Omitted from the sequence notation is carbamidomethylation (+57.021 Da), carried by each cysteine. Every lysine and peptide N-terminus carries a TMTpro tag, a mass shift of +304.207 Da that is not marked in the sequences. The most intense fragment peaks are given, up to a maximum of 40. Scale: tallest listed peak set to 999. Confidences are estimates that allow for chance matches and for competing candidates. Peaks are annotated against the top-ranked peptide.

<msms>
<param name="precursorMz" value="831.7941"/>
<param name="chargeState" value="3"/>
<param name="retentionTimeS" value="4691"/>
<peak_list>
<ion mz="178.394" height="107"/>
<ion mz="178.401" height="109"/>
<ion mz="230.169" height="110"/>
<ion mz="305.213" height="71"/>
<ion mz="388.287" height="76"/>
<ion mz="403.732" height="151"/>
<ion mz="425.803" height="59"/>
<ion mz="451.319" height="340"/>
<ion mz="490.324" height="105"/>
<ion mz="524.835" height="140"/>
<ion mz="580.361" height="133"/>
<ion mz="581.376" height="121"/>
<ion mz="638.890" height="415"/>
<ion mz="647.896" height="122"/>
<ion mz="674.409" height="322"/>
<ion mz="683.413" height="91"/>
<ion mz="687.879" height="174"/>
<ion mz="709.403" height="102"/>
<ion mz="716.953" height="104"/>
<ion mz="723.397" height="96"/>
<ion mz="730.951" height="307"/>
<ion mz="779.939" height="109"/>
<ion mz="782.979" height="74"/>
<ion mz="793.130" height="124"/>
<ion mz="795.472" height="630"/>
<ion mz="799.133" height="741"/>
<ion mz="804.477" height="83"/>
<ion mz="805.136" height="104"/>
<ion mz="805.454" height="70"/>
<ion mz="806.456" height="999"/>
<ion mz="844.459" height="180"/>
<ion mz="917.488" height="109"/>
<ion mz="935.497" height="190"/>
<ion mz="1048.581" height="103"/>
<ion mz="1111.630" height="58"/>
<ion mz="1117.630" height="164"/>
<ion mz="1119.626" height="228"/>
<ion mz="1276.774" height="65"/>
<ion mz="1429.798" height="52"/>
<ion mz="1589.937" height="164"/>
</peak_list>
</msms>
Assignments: 451.319: y1; 580.361: y2; 709.403: y3; 806.456: y4; 403.732: y4^2; 935.497: y5; 1048.581: y6; 1119.626: y7; 425.803: b2^2; 490.324: b3^2; 687.879: b6^2; 723.397: b7^2; 779.939: b8^2; 844.459: b9^2; 917.488: y5-H2O; 524.835: b4-H3PO4^2; 581.376: b5-H3PO4^2; 1276.774: b6-H3PO4; 638.890: b6-H3PO4^2; 674.409: b7-H3PO4^2; 730.951: b8-H3PO4^2; 1589.937: b9-H3PO4; 795.472: b9-H3PO4^2; 799.133: p-H3PO4^3; 305.213: cleaved tag
Likeliest peptide: KLES[Phospho]LDALEPEEK
Posterior probability: 0.99
PTMs: phosphorylation on S4
Molecular formula: C89[13C]21H185N18[15N]6O37P
Share of listed intensity explained: 81%
Backbone bonds with an ion: 9 of 12
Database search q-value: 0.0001
Source protein: Kinesin-like protein KIF22 (KIF22, Q14807)
Species: Homo sapiens

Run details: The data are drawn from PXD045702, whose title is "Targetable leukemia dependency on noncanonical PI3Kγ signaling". Source organism: Homo sapiens. Experimental condition: extract: phosphopeptide enrichment (Fe-NTA). The digest was prepared with trypsin. Acquired on Orbitrap Fusion Lumos with HCD.